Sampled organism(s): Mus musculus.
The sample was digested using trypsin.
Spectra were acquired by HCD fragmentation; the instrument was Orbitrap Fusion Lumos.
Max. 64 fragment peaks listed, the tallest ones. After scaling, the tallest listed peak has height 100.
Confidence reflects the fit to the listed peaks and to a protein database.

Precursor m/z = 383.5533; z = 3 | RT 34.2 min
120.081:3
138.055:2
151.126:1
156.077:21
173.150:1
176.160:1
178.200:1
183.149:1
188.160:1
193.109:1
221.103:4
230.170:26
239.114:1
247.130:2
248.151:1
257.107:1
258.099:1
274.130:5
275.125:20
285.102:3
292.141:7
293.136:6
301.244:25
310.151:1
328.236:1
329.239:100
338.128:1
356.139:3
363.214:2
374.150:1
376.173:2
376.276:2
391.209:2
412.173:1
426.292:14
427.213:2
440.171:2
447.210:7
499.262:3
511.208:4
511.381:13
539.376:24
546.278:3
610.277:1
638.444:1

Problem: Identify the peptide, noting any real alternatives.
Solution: [TMT6plex]-VPLVAM[Oxidation]HH - near certain

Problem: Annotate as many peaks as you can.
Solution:
m/z 156.077: y1
m/z 230.170: intact tag
m/z 257.107: M[Oxidation]H-28 internal
m/z 275.125: y2-18
m/z 285.102: M[Oxidation]H internal
m/z 293.136: y2
m/z 301.244: a1
m/z 329.239: b1
m/z 356.139: AM[Oxidation]H internal
m/z 376.173: y3-64
m/z 426.292: b2
m/z 440.171: y3
m/z 447.210: y4-64
m/z 511.208: y4
m/z 511.381: a3
m/z 539.376: b3
m/z 546.278: y5-64
m/z 610.277: y5
m/z 638.444: b4

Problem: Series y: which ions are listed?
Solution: y1, y2, y3, y4 and y5.

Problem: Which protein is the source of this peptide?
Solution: Sarcosine dehydrogenase, mitochondrial (Sardh, Q99LB7), residues 287 to 294.